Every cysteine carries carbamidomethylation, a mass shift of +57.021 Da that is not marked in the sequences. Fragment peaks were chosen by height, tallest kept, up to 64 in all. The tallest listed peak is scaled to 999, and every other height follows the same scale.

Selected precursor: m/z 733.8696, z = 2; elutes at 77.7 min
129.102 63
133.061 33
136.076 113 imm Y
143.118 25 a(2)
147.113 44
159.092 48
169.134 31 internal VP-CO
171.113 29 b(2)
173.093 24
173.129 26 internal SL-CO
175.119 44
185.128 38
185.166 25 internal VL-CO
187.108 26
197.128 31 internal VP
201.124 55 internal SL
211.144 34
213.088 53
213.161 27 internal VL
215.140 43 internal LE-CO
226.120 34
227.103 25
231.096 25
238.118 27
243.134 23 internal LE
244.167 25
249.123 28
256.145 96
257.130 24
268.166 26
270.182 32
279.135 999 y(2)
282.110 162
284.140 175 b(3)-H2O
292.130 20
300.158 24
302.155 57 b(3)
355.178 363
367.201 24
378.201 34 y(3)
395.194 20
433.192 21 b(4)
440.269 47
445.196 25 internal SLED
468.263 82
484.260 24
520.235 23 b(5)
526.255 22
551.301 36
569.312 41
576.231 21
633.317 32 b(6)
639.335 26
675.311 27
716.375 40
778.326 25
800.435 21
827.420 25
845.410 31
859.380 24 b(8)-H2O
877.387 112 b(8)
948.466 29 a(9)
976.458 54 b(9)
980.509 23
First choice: VAMMSLEDVLVPY - 0.99
Modified residues: none
Chemical formula: C66H107N13O20S2
Error: +3.4 ppm
Explained intensity: 52%
Bonds covered: 9 of 12
Protein's organism: Zalophus californianus
Termini: one end was not made by the enzyme

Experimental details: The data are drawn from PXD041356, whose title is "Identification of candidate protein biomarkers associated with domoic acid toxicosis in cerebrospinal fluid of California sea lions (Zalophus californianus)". This one is from Zalophus californianus. The sample: material: cerebrospinal fluid; setting: stranded animals in rehabilitation, collected post-mortem. Digestion: trypsin. MS instrument: Orbitrap Fusion Lumos.